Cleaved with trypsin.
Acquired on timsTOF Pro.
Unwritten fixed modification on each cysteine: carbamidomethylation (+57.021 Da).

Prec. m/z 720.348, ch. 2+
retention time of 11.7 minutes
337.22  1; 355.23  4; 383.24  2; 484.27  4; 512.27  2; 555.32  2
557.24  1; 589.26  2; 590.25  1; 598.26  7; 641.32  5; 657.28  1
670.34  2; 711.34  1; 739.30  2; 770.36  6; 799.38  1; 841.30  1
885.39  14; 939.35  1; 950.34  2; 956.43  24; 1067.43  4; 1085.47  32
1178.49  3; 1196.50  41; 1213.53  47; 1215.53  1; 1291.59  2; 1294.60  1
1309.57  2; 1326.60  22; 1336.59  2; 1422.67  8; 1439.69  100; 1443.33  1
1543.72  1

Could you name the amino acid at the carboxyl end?
Lysine (K).

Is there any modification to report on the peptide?
None to report.

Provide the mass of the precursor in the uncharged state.
The expression (m/z − 1.00728) × 2 evaluates to 1438.681 Da.

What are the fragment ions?
383.24: y3 +HVK | 512.27: y4 +E | 641.32: y5 +E | 770.36: y6 +E | 885.39: y7 +D | 956.43: y8 +A | 1085.47: y9 +E | 1213.53: y10 +Q | 1326.60: y11 +L | 355.23: b3 +ILQ | 484.27: b4 +E | 670.34: b6 +AD | 799.38: b7 +E | 1196.50: y10-NH3 | 598.26: y10-H2O++ | 1309.57: y11-NH3 | 337.22: b3-H2O | 589.26: b10-NH3++ | 711.34: precursor-H2O++ | 1439.69: precursor

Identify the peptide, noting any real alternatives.
ILQEADEEEHVK, probability 99%

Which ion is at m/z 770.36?
For m/z 770.36, the assignment is y6: the last 6 residues (EEEHVK), charge 1+.

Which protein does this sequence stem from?
Uncharacterized protein (PDIGIT_LOCUS15279, A0A9W4UTI7), residues 720 to 731.

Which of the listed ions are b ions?
b3, b4, b6 and b7.